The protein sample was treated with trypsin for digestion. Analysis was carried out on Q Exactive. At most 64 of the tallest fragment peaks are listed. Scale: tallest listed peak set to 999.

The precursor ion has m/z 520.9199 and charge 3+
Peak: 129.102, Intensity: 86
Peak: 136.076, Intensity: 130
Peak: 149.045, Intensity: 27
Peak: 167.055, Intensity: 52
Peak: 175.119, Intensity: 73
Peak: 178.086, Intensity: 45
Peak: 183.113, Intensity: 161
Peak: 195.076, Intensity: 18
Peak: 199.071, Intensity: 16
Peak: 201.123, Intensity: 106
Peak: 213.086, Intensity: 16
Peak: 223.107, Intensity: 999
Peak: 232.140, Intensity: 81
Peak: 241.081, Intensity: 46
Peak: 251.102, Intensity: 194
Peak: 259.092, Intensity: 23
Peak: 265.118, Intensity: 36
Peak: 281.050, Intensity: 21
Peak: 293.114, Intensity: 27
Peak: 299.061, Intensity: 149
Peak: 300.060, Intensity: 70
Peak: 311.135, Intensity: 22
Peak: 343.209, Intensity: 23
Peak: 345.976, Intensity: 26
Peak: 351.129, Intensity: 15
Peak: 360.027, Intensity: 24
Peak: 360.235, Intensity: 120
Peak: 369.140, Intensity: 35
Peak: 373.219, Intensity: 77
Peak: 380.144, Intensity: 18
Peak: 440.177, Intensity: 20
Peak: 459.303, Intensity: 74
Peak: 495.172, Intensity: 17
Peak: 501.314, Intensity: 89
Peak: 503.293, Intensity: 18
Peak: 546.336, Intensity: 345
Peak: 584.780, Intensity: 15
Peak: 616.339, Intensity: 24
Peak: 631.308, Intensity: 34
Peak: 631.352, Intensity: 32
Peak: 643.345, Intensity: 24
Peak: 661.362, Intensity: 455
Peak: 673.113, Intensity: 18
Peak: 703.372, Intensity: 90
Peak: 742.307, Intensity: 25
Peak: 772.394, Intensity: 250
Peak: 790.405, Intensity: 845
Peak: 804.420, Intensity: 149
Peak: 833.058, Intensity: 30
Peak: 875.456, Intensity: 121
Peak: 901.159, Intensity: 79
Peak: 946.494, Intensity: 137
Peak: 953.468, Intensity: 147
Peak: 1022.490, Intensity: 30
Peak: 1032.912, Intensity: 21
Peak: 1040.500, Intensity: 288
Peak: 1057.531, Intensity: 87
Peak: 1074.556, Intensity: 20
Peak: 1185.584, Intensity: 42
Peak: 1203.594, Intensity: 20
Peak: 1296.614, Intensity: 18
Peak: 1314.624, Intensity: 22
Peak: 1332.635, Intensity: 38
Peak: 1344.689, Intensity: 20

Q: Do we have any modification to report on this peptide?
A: No.

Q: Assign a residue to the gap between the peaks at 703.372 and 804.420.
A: The spacing comes out at 101.048. That corresponds to threonine (T), residue mass 101.048.

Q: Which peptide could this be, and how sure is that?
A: EVEEQAATSDKPTR [near certain]

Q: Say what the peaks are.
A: 804.420: y7+, 946.494: y9+, 875.456: y8+, 201.123: a2+, 703.372: y6+, 501.314: y4+, 1057.531: y10-NH3+, 373.219: y3+, 175.119: y1+, 1185.584: y11-H2O+, 1332.635: y12+, 616.339: y5+, 1314.624: y12-H2O+, 1203.594: y11+, 1074.556: y10+

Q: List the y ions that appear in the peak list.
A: y1, y3, y4, y5, y6, y7, y8, y9, y10, y11 and y12.

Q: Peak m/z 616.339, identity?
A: The ion y5+ accounts for m/z 616.339: the last 5 residues (DKPTR), charge 1+.